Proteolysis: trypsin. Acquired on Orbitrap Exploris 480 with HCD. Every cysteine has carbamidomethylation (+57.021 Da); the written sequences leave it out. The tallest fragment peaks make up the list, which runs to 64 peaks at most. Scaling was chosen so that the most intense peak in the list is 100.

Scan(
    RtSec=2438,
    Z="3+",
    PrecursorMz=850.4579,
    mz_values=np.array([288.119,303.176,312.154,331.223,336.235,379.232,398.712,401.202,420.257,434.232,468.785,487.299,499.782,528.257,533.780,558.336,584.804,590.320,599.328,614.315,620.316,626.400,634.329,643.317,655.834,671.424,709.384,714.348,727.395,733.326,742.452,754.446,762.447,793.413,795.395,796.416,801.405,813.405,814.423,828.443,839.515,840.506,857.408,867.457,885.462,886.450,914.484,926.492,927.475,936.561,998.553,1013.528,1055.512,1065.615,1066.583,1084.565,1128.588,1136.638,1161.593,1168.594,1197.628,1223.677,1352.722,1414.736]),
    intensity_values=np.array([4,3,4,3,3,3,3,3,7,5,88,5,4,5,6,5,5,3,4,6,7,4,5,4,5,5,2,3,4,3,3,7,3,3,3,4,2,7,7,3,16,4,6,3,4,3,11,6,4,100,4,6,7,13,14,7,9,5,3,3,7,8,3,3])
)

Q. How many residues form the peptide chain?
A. Residue count: 27.

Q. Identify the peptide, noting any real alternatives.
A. GAAPSGTTAVLSALESAEPPALAALQR
Certainty: almost certain, 99%

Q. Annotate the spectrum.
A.
| m/z | ion |
|---|---|
| 303.18 | y2 |
| 487.30 | y4 |
| 558.34 | y5 |
| 671.42 | y6 |
| 742.45 | y7 |
| 839.52 | y8 |
| 420.26 | y8^2 |
| 936.56 | y9 |
| 468.79 | y9^2 |
| 1065.62 | y10 |
| 1136.64 | y11 |
| 1223.68 | y12 |
| 1352.72 | y13 |
| 643.32 | b8 |
| 714.35 | b9 |
| 813.41 | b10 |
| 926.49 | b11 |
| 1013.53 | b12 |
| 1084.57 | b13 |
| 1197.63 | b14 |
| 795.40 | b10-H2O |
| 288.12 | int. ESA |
| 379.23 | int. PPAL |
| 401.20 | int. SALE |

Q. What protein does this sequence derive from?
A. TIGR02270 family protein (MXAN_7137, Q1CWH3), residues 91 to 117.

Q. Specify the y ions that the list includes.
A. y2, y4, y5, y6, y7, y8, y9, y10, y11, y12 and y13.

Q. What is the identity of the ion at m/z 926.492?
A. The identity of the m/z 926.492 peak is b11: the first 11 residues (GAAPSGTTAVL), charge 1+.

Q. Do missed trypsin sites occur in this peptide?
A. No.